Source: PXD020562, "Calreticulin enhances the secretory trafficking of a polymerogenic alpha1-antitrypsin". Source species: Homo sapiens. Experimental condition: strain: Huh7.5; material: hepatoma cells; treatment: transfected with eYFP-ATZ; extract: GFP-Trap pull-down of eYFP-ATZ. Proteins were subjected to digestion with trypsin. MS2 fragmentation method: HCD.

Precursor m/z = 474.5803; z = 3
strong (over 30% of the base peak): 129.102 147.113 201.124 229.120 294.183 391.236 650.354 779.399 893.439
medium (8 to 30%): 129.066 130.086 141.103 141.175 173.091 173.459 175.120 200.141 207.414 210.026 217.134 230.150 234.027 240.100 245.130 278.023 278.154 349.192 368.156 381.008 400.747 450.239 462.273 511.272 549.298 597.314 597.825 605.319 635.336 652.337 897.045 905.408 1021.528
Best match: VEATKNETSAPFK
How sure: 99%
Formula: C62H100N16O22 | Calculated monoisotopic mass: 1420.7198 Da | Mass error: -0.5 ppm | Share of listed intensity explained: 70% | Bond coverage: 10 of 12 | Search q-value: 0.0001
Peak assignments:
* 147.113 = y(1)
* 294.183 = y(2)
* 391.236 = y(3)
* 462.273 = y(4)
* 549.298 = y(5)
* 650.354 = y(6)
* 779.399 = y(7)
* 893.439 = y(8)
* 1021.528 = y(9)
* 511.272 = y(9)²⁺
* 597.314 = y(11)²⁺
* 229.120 = b(2)
* 129.102 = y(1)-H2O
* 130.086 = y(1)-NH3
* 201.124 = a(2)
* 173.091 = internal AT
* 217.134 = internal PF-CO
* 230.150 = internal TK
* 245.130 = internal PF